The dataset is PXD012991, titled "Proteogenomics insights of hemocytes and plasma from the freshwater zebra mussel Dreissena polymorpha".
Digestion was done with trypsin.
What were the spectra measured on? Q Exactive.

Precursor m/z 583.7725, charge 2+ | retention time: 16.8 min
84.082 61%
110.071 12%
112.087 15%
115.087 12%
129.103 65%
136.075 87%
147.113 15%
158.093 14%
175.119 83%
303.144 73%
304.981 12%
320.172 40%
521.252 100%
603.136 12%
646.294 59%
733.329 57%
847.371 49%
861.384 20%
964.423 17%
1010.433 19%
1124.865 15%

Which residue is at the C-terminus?
Residue: arginine (R).

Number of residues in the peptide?
10 amino acid residues.

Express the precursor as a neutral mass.
1165.530 Da, i.e. (m/z − 1.00728) × 2.

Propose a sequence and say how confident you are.
YRNPDSGAMR
Assignment confidence: secure, 99%

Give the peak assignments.
521.25 y5; 136.08 immonium Y; 175.12 y1; 303.14 b2-NH3; 646.29 b5; 733.33 b6; 847.37 y8; 320.17 b2; 861.38 b8; 112.09 immonium R-NH3; 158.09 y1-NH3

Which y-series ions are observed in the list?
y1, y5 and y8.

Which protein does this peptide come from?
TAR DNA-binding protein 43 (DPMN_124095, A0A9D4JTI7), residues 43 to 52.